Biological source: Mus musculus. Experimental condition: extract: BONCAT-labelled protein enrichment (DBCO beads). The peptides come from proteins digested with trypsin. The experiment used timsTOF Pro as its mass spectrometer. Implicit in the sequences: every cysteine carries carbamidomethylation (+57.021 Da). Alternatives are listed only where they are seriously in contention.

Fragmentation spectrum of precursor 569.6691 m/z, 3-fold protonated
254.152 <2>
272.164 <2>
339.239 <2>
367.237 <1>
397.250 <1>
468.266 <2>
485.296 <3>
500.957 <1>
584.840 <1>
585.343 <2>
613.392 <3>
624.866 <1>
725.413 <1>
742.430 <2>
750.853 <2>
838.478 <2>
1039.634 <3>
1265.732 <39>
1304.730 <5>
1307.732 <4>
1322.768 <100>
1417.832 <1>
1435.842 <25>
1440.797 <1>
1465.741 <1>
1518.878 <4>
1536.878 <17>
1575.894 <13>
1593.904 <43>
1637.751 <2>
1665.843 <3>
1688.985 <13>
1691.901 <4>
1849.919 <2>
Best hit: LGTIGPEALLEKPGRR
Chance of being right: 0.99
Alternatives: -
Calculated monoisotopic mass: 1705.9839 Da
Explained intensity: 88%
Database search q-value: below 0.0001
Protein: Uncharacterized protein C6orf47 homolog (D17h6s53e, Q9Z1R4)
Taxon: Mus musculus
Observed mass: 1705.985 Da
Fragment ions: b3-H2O (254.152); b3 (272.164); b4-H2O (367.237); y4-NH3 (468.266); y4 (485.296); y10^2 (584.840); y5 (613.392); y11-NH3^2 (624.866); y6-NH3 (725.413); y6 (742.430); y7-NH3 (838.478); y9 (1039.634); y11 (1265.732); y12-H2O (1304.730); y12 (1322.768); y13-H2O (1417.832); y13 (1435.842); y14-H2O (1518.878); y14 (1536.878); y15-H2O (1575.894); y15 (1593.904)